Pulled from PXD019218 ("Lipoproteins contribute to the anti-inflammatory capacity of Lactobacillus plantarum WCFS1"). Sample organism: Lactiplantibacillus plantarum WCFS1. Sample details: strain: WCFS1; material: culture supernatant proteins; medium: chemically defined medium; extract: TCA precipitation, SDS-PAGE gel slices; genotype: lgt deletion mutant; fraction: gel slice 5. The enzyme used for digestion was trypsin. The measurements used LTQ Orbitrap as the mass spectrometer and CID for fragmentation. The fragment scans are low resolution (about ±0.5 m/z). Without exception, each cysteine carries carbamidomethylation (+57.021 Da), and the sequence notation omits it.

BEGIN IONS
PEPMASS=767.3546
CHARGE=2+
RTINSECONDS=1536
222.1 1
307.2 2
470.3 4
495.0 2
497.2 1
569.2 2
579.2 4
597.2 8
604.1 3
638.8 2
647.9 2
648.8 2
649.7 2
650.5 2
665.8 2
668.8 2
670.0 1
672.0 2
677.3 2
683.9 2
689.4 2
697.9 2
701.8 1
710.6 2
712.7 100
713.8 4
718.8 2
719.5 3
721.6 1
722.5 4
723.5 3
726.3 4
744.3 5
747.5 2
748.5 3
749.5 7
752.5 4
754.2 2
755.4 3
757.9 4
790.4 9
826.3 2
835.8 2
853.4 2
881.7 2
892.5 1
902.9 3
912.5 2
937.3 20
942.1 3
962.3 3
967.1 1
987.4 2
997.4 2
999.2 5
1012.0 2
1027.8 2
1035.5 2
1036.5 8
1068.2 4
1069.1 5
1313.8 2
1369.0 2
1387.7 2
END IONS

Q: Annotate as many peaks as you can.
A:
307.2 a4
470.3 a5
569.2 a6
579.2 b6-H2O
597.2 b6
604.1 y6
726.3 b7-H2O
744.3 b7
790.4 y8
937.3 y9
1036.5 y10

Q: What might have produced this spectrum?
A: GYGGYVFADGNTNAK
Match confidence: 0.99
Other candidates: none

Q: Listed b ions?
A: b6 and b7.

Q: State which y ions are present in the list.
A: y6, y8, y9 and y10.